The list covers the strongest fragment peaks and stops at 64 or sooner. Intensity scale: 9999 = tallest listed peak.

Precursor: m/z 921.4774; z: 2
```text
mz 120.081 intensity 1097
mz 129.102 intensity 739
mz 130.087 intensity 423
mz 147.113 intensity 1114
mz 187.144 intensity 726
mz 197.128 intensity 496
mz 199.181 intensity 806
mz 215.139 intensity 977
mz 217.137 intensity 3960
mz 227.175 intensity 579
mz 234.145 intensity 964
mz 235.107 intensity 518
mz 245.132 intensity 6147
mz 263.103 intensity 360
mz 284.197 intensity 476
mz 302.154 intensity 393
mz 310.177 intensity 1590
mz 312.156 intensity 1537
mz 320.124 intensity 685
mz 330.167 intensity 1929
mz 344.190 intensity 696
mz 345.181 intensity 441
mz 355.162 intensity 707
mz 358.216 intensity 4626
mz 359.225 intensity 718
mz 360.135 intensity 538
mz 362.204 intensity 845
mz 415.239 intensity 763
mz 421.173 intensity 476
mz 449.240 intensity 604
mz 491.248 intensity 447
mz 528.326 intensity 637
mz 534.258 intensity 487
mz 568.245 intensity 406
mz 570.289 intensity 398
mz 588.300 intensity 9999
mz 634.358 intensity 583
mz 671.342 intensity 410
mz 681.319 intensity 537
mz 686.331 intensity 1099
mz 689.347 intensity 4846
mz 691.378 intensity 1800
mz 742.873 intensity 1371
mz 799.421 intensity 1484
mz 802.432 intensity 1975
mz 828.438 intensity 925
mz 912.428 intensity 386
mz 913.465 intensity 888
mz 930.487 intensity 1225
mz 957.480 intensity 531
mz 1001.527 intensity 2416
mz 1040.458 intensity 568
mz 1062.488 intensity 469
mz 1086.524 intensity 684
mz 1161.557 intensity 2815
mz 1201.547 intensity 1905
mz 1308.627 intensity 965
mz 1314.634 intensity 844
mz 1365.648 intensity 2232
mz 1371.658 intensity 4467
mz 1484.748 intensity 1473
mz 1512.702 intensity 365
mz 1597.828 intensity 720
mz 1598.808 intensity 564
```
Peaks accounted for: 147.11 (y1 +K), 310.18 (y2 +Y), 634.36 (y5 +PQV), 691.38 (y6 +G), 828.44 (y7 +H), 957.48 (y8 +E), 1086.52 (y9 +E), 1201.55 (y10 +D), 1314.63 (y11 +I), 1371.66 (y12 +G), 686.33 (y12^2), 1484.75 (y13 +I), 742.87 (y13^2), 1597.83 (y14 +L), 799.42 (y14^2), 245.13 (b2 +MI), 358.22 (b3 +L), 528.33 (b5 +IG), 129.10 (y1-H2O), 130.09 (y1-NH3), 217.14 (a2), 199.18 (IL-CO internal), 227.18 (IL internal), 284.20 (LIG internal)
Putative peptide: MILIGIDEEHGPQVYK
Conf.: high
Close rivals: nothing close
Elemental formula: C83H132N20O25S; Theoretical neutral mass: 1840.9393 Da; Mass error: +0.5 ppm; Bond coverage: 12 of 15; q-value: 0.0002; Order not fixed by the main ion series: M1-I2, P12-V14

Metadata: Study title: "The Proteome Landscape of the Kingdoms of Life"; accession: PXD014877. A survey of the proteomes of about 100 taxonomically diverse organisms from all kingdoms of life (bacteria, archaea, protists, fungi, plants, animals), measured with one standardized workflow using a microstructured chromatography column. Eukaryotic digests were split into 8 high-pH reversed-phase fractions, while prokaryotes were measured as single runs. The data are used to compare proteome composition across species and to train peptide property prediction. Experimental condition: organism: Gallus gallus; fraction: high-pH fraction 7. The protease used was trypsin. The fragmentation method was HCD, and the measurements were made on Q Exactive.